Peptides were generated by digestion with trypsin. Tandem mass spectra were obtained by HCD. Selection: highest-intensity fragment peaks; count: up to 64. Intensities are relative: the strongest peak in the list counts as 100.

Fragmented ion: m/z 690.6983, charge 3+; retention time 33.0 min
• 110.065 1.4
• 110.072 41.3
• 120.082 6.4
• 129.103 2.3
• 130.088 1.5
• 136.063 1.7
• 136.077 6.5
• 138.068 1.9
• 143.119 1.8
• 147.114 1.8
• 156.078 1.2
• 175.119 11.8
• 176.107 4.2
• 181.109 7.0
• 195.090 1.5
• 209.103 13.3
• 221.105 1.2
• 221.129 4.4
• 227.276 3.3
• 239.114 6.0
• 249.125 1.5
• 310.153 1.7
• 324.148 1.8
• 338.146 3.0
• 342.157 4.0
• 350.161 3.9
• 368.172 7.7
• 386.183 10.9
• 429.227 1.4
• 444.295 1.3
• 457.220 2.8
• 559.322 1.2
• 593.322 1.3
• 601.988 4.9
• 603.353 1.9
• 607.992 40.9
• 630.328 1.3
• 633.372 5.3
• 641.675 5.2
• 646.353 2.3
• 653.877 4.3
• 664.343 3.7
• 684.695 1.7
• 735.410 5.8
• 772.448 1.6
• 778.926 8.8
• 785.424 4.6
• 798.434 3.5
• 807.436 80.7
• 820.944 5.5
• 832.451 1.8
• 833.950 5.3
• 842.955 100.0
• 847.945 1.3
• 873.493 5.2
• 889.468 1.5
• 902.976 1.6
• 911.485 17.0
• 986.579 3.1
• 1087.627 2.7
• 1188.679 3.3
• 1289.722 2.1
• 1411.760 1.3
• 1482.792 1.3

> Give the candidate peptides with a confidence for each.
* FTHAGSYTTTITRPTLFR (0.99)

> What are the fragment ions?
| m/z | ion |
|---|---|
| 110.072 | immonium H |
| 120.082 | immonium F |
| 136.077 | immonium Y |
| 175.119 | y1 |
| 181.109 | HA-CO internal |
| 209.103 | HA internal |
| 221.105 | TH-H2O internal |
| 221.129 | a2 |
| 239.114 | TH internal |
| 249.125 | b2 |
| 310.153 | THA internal |
| 368.172 | b3-H2O |
| 386.183 | b3 |
| 429.227 | a4 |
| 457.220 | b4 |
| 603.353 | y10^2 |
| 607.992 | y16^3 |
| 633.372 | y5 |
| 641.675 | y17^3 |
| 653.877 | y11^2 |
| 684.695 | precursor-H2O^3 |
| 735.410 | y12^2 |
| 772.448 | y6-NH3 |
| 778.926 | y13^2 |
| 798.434 | y14-H2O^2 |
| 807.436 | y14^2 |
| 833.950 | y15-H2O^2 |
| 842.955 | y15^2 |
| 873.493 | y7-NH3 |
| 902.976 | y16-NH3^2 |
| 911.485 | y16^2 |
| 986.579 | y8-NH3 |
| 1087.627 | y9-NH3 |
| 1188.679 | y10-NH3 |
| 1289.722 | y11-NH3 |